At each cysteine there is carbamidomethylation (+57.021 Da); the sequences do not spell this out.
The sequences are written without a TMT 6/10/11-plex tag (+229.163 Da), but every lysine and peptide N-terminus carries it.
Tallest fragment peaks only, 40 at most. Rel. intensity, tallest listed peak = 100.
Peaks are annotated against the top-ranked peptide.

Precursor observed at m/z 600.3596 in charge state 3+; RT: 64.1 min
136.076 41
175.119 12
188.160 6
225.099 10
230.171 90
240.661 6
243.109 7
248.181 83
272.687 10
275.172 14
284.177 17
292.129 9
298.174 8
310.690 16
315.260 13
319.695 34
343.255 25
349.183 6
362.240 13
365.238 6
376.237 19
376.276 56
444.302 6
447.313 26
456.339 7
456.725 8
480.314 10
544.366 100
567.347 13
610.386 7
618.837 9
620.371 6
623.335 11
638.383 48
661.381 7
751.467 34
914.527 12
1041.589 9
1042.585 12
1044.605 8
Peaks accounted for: y1 +K = 376.276; y2 +A = 447.313; y3 +P = 544.366; y3^2 = 272.687; b1 +L = 343.255; b2 +H = 480.314; b2^2 = 240.661; b3 +S = 567.347; b3^2 = 284.177; b4 +A = 638.383; b4^2 = 319.695; b5 +I = 751.467; b5^2 = 376.237; b6 +Y = 914.527; b7 +Q = 1042.585; b3-H2O^2 = 275.172; b4-H2O = 620.371; b4-H2O^2 = 310.690; a1 = 315.260; a4 = 610.386; internal HS = 225.099; internal QN = 243.109; internal YQ = 292.129; imm. Y = 136.076; whole tag = 230.171
Matches:
  LHSAIYQNVPAK | 99%
Molecular formula: C77[13C]8H137N19[15N]2O21 | Precursor mass error: +3.5 ppm | Share of listed intensity explained: 76% | Backbone bonds with an ion: 10 of 11 | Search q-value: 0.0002 | From protein: Ubiquitin carboxyl-terminal hydrolase 20 (Usp20, Q8C6M1) | Observed mass: 1798.057 Da

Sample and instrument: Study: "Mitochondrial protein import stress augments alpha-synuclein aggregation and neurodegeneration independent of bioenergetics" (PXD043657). Sample organism: Mus musculus. Recorded for this sample: material: spinal cord, Triton X-100 insoluble fraction; extract: 0.5% Triton X-100 insoluble fraction. Digestion of the proteins employed trypsin. Data were collected on Orbitrap Fusion Lumos.